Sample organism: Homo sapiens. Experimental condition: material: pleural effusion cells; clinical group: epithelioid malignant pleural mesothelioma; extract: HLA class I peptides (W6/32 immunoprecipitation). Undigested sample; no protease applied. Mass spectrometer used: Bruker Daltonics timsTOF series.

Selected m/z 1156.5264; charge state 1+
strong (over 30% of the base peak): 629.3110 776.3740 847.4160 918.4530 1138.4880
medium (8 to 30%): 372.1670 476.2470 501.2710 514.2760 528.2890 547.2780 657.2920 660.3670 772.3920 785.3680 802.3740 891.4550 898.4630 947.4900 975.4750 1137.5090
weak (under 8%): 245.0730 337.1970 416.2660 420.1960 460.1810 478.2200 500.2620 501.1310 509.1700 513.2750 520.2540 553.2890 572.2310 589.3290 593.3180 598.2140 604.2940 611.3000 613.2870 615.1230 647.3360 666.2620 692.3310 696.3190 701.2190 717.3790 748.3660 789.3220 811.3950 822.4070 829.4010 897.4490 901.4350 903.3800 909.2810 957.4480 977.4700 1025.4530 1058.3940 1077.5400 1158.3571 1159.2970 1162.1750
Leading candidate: EEIKEFAAGY, highly likely, 90%
Calculated mass: 1155.5448 Da
Matched intensity: 46%
Backbone bonds with an ion: 8 of 9
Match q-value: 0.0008
Protein: Phospholipid hydroperoxide glutathione peroxidase GPX4 (GPX4, P36969)
Position in protein: 114-123
Observed mass: 1155.519 Da
Order not shown by the fragments: none
Marked peaks:
657.2920,y6
785.3680,y7 +K
898.4630,y8 +I
372.1670,b3 +EEI
500.2620,b4 +K
629.3110,b5 +E
776.3740,b6 +F
847.4160,b7 +A
918.4530,b8 +A
975.4750,b9 +G
611.3000,b5-H2O
829.4010,b7-H2O
901.4350,b8-NH3
957.4480,b9-H2O
947.4900,a9
476.2470,internal-KEFA